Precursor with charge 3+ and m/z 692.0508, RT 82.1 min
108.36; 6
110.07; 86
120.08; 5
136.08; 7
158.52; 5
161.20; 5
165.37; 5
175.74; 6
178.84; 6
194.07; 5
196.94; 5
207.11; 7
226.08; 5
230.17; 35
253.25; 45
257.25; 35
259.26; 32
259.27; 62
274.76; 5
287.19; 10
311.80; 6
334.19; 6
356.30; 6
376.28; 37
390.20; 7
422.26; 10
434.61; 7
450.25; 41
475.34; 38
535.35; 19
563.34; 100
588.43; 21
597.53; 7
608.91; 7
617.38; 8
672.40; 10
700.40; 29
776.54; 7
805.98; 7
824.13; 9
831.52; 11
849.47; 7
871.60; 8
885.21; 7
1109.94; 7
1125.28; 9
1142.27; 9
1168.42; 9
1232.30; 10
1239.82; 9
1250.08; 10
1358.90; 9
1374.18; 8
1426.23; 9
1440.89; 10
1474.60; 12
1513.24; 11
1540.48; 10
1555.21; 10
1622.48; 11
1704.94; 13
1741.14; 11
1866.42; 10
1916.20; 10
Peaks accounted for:
y1 +K[+229.1629]: 376.28
y2 +V: 475.34
y3 +I: 588.43
b1 +[+229.1629]-G: 287.19
b2 +Y: 450.25
b3 +L: 563.34
b4 +H: 700.40
a2: 422.26
a3: 535.35
a4: 672.40
imm. H: 110.07
imm. Y: 136.08
tag ion: 230.17
Plausible peptides:
  [+229.1629]-GYLHNQEATNEIVK[+229.1629] - 99%
PTMs: a TMT 6/10/11-plex tag on the N-terminus and a TMT 6/10/11-plex tag on K14
Monoisotopic mass: 2073.1260 Da
Mass error: +2.2 ppm
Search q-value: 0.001
Protein match: Uncharacterized protein (MGAL_10B016429, A0A8B6CE69)
Location: 423-436
Organism: Mytilus galloprovincialis
Precursor neutral mass: 2073.131 Da
Residues the ladder does not order: N5-E11

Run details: Taxonomy: Mytilus galloprovincialis. Conditions of this sample: run type: fraction series; material: hemocytes; tmt mix: 5 control and 5 Vibrio splendidus infected pools; fraction: high pH fraction 4. Digested with trypsin. The instrument used was LTQ Orbitrap Elite.